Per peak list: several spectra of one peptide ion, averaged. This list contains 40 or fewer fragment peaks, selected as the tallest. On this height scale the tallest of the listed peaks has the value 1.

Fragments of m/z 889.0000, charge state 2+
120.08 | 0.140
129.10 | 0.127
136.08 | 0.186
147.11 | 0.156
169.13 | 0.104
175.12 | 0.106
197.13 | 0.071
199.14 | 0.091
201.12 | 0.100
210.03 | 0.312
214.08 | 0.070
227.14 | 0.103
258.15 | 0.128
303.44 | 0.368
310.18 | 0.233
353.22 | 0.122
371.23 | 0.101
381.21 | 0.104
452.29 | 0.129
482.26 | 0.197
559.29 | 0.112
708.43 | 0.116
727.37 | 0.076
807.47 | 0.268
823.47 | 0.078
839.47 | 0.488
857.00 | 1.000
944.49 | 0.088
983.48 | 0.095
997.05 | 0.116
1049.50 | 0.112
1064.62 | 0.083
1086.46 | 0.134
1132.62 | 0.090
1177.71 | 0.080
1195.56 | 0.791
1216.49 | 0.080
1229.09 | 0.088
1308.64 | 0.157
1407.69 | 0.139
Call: VPM(ox)QQLLKDLLTAYK
How sure: confident
Modifications: oxidation on M3
Taxon: Escherichia coli
Assignments:
129.10	y1-H2O+
136.08	Imm-Y
147.11	y1+
169.13	a2+
197.13	b2+
310.18	y2+
381.21	y3+
482.26	y4+
708.43	y6+
807.47	y14-CH4SO++
823.47	y7+
839.47	y14++
857.00	precursor-CH4SO++
1064.62	y9+
1177.71	y10+

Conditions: This sample is of Escherichia coli origin. Peptides were fragmented with HCD.